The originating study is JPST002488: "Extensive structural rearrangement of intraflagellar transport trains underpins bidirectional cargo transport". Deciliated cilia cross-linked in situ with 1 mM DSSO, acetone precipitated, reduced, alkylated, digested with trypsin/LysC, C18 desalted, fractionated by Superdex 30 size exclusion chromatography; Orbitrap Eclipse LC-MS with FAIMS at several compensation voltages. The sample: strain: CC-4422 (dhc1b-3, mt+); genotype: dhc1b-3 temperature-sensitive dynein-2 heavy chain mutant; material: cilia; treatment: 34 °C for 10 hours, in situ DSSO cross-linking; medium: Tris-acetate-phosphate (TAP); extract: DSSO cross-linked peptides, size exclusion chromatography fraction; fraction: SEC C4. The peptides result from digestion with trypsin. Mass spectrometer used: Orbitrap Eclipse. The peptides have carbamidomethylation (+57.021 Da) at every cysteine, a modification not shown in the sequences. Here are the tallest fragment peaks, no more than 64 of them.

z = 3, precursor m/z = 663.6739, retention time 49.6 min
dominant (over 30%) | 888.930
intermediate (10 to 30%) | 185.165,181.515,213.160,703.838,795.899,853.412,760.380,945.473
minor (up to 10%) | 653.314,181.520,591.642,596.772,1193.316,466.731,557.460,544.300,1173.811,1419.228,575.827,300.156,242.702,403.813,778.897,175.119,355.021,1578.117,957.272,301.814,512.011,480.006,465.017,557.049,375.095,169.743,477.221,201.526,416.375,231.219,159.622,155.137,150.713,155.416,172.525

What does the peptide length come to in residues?
Number of residues: 18.

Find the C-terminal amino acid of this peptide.
Arginine, R.

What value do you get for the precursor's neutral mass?
A neutral mass of 1988.000 Da follows from (m/z − 1.00728) × 3.

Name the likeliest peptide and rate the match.
VLADALTIMETRGEEGQR
Assignment confidence: secure

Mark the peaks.
y1 175.119, y8++ 466.731, y10++ 596.772, y11++ 653.314, y12++ 703.838, y13++ 760.380, y14++ 795.899, y15++ 853.412, y16++ 888.930, y17++ 945.473, b2 213.160, a2 185.165, int LAD 300.156